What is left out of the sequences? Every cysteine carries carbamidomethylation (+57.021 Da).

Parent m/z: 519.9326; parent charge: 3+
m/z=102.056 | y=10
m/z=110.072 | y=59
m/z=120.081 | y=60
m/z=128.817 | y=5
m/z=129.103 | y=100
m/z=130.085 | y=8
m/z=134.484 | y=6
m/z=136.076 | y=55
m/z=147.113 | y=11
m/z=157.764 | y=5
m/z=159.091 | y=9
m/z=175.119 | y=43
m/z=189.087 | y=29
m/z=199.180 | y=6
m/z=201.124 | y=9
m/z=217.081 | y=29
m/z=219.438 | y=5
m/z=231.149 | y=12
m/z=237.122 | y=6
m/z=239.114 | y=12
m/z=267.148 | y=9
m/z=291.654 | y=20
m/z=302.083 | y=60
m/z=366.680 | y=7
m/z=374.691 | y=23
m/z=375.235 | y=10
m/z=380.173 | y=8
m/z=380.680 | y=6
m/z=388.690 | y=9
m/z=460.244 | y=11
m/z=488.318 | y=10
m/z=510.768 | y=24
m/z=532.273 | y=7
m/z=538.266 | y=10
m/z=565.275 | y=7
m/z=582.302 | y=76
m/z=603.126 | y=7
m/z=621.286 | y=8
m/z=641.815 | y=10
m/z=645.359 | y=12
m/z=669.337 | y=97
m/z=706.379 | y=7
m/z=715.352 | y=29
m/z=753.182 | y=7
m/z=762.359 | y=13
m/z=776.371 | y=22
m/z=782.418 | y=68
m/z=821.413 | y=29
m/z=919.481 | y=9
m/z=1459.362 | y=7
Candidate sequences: {"KFFDTHLSPFYR": "99%"}
Mods: none | Elemental formula: C76H104N18O18 | Calculated monoisotopic mass: 1556.7776 Da | Mass error: -1.0 ppm | Share of listed intensity explained: 63% | Bond coverage: 8 of 11 | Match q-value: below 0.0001 | Residues whose order the peaks leave open: F3-D4, P9-Y11
Labelled peaks: [(175.12, "y1+"), (582.30, "y4+"), (291.65, "y4++"), (669.34, "y5+"), (782.42, "y6+"), (919.48, "y7+"), (460.24, "y7++"), (510.77, "y8++"), (641.82, "y10++"), (715.35, "y11++"), (538.27, "b4+"), (776.37, "b6+"), (388.69, "b6++"), (565.28, "y4-NH3+"), (380.17, "b6-NH3++"), (189.09, "internal-DT-CO"), (201.12, "internal-LS"), (217.08, "internal-DT"), (239.11, "internal-TH"), (110.07, "imm H"), (120.08, "imm F"), (136.08, "imm Y")]

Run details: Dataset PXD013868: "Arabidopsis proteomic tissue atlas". The sample derives from Arabidopsis thaliana. Sample conditions: strain: Columbia-0; genotype: wild type. Proteolysis was carried out with trypsin. Instrument and fragmentation method: Q Exactive HF, HCD.